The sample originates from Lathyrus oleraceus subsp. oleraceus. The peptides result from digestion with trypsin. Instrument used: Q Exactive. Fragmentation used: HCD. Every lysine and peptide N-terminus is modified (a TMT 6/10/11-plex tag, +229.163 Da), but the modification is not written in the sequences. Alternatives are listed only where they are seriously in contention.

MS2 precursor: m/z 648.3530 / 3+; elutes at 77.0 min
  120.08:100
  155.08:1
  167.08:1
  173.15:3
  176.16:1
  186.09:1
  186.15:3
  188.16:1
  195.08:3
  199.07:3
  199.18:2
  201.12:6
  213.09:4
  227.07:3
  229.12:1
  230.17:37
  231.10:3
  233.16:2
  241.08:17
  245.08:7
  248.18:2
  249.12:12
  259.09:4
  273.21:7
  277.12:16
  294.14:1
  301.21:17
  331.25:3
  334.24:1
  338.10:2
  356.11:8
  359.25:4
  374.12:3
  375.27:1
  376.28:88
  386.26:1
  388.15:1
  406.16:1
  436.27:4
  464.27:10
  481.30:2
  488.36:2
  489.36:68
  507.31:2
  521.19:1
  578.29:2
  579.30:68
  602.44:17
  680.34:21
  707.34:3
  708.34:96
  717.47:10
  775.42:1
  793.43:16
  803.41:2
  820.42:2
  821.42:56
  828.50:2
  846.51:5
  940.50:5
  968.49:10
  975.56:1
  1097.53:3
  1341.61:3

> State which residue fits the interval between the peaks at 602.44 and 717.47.
With a residue mass of 115.03, aspartate (D) matches the gap of 115.03.

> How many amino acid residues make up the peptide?
It contains 12 residues.

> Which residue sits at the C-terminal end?
Lysine, written K.

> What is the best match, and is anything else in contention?
AYDELFEEDLLK
Assignment confidence: confident, 99%

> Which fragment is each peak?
[(376.28, "y1+"), (489.36, "y2+"), (602.44, "y3+"), (717.47, "y4+"), (846.51, "y5+"), (975.56, "y6+"), (301.21, "b1+"), (464.27, "b2+"), (579.30, "b3+"), (708.34, "b4+"), (821.42, "b5+"), (968.49, "b6+"), (1097.53, "b7+"), (1341.61, "b9+"), (359.25, "y1-NH3+"), (828.50, "y5-H2O+"), (803.41, "b5-H2O+"), (273.21, "a1+"), (436.27, "a2+"), (680.34, "a4+"), (793.43, "a5+"), (940.50, "a6+"), (201.12, "int(DL-CO)"), (227.07, "int(DE-H2O)"), (229.12, "int(DL)"), (231.10, "int(EE-CO)"), (241.08, "int(EE-H2O)"), (245.08, "int(DE)"), (249.12, "int(FE-CO)"), (259.09, "int(EE)"), (277.12, "int(FE)"), (356.11, "int(EED-H2O)"), (374.12, "int(EED)"), (388.15, "int(FEE-H2O)"), (406.16, "int(FEE)"), (521.19, "int(FEED)"), (120.08, "Imm-F"), (230.17, "cleaved tag")]

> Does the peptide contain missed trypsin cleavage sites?
No site was missed.